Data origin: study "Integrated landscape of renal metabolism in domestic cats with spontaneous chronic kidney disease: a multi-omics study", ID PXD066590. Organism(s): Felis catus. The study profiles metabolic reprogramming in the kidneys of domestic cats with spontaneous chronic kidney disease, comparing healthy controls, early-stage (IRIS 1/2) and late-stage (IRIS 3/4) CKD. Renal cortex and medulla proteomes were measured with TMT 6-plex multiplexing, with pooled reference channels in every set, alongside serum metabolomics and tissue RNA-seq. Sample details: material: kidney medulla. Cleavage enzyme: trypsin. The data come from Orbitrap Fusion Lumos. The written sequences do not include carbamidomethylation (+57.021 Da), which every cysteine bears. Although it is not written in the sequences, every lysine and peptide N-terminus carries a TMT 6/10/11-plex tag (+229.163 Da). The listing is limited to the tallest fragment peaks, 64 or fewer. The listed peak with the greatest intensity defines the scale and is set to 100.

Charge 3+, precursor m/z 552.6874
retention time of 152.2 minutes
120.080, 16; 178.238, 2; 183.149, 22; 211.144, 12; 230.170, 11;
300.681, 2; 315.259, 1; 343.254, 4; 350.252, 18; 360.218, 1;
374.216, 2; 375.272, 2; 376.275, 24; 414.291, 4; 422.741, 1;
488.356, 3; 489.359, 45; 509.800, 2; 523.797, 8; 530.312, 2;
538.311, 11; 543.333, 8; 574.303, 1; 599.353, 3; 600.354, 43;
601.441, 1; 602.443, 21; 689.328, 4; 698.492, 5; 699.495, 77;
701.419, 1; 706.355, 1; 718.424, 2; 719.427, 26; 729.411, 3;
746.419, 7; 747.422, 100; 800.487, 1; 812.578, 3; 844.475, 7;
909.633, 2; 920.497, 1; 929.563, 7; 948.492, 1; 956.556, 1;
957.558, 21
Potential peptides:
* LAEGFPLPLLK 0.99
Formula: C75[13C]8H136N14[15N]2O18; Mass error: -1.4 ppm; Share of listed intensity explained: 88%; Bonds covered: 10 of 10; Protein: Lipopolysaccharide-binding protein (LBP, A0ABI8A2Q5); Order taken from the database: none
Ions assigned:
mz,ion
120.080,immonium F
183.149,int PL-28
211.144,int PL
230.170,tag ion
315.259,a1
343.254,b1
350.252,y4^2+
376.275,y1
414.291,b2
489.359,y2
543.333,b3
600.354,b4
602.443,y3
699.495,y4
719.427,a5
729.411,b5-18
747.422,b5
812.578,y5
844.475,b6
909.633,y6
929.563,a7
957.558,b7